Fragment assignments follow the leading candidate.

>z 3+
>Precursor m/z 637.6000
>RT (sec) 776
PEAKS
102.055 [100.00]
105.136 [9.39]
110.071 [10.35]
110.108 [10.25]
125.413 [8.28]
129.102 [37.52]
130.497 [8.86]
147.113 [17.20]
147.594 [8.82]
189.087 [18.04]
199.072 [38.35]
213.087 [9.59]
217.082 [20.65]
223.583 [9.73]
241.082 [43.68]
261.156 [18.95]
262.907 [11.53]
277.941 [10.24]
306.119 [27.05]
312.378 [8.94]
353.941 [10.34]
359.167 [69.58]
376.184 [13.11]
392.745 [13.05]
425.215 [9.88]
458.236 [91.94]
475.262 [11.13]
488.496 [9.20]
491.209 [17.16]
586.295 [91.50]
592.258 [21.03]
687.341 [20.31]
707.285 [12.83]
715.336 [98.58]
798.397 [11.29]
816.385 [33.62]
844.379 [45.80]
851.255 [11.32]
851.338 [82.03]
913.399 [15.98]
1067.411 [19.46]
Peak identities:
y1 +K	147.113
y2 +N	261.156
y3 +D	376.184
y4 +D	491.209
y5 +T	592.258
y6 +D	707.285
y8 +GS	851.338
y10 +SE	1067.411
b3 +RSD	359.167
b4 +V	458.236
b5 +Q	586.295
b6 +E	715.336
b7 +E	844.379
y1-18	129.102
b8-18	913.399
a6	687.341
a7	816.385
internal ES-28	189.087
internal ES-18	199.072
internal ES	217.082
Imm-E	102.055
ID: RSDVQEESEGSDTDDNK (0.99)
Modifications: none
Precursor mass error: +0.4 ppm
Backbone bonds with an ion: 12 of 16
Protein's organism: Homo sapiens
Neutral mass: 1909.778 Da
Order not fixed by the main ion series: R1-D3, S8-E9, G10-S11

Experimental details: The sample was sourced from Homo sapiens. Sample details: material: T lymphocyte nuclei; extract: TiO2 phosphopeptide enrichment; silac mix: resting vs IL-2 stimulated 5 min. The digest was prepared with trypsin. Acquired with HCD fragmentation.